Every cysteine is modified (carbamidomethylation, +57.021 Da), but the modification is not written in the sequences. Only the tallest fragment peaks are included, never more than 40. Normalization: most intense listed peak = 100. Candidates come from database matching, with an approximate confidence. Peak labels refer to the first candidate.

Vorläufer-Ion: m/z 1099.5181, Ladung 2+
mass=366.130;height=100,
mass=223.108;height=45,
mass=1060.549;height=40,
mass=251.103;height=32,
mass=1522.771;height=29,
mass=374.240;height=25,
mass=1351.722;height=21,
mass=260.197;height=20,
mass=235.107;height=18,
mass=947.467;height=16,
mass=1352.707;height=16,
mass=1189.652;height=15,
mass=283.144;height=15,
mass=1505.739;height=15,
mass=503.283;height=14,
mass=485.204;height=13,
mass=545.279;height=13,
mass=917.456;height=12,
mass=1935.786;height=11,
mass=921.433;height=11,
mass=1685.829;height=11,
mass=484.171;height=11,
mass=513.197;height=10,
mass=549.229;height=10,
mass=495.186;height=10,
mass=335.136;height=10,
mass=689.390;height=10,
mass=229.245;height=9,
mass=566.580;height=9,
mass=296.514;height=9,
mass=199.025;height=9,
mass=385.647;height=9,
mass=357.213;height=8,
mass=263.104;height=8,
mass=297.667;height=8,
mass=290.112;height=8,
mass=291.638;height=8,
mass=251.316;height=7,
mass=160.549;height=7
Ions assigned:
260.197	y2+
374.240	y3+
503.283	y4+
947.467	y8+
1060.549	y9+
1522.771	y13+
1685.829	y14+
251.103	b2+
366.130	b3+
513.197	b4+
357.213	y3-NH3+
1505.739	y13-NH3+
495.186	b4-H2O+
223.108	a2+
485.204	a4+
235.107	int. DF-CO
263.104	int. DF
335.136	int. YGN
Suggested sequence: SYDFYGNYKLEESVENLK (99%)
Error: +0.1 ppm
Explained intensity: 65%
Bonds covered: 9 of 17
Protein match: Uncharacterized protein (Fjoh_2068, A5FI74)
Protein's organism: Flavobacterium johnsoniae
Order taken from the database: S1-Y2, G6-K9, E11-V14, L17-K18

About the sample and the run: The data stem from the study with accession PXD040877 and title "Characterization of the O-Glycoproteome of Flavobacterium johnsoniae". Sample from Flavobacterium johnsoniae UW101. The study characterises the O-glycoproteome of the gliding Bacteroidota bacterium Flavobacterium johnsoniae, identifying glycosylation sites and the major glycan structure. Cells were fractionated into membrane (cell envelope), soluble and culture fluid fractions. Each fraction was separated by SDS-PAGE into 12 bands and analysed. Conditions of this sample: strain: UW101; extract: SDS-PAGE gel bands, trypsin digest. Proteolysis: trypsin. Mass spectrometer: Orbitrap Fusion Lumos.